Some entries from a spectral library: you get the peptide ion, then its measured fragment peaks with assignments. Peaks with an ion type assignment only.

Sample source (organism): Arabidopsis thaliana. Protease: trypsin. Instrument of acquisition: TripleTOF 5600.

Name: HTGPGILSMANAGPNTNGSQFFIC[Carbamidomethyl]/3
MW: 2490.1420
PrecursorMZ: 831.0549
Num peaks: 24
179.049 35 y1
292.136 100 y2
439.195 21 y3
563.296 28 b6
575.792 42 b12^2
676.378 14 b7
745.394 14 b8-18
760.371 21 b16^2
894.456 43 b9
965.477 63 b10
1026.976 28 b21^2
1079.526 21 b11
1091.515 21 b22-18^2
1091.989 28 b22-17^2
1100.530 57 b22^2
1148.050 28 b23-18^2
1150.575 49 b12
1190.565 14 b13-17
1207.594 21 b13
1284.562 21 y11
1341.577 27 y12
1401.630 14 b15-17
1905.902 14 b20
2313.082 78 b23
Confidence: high, 99%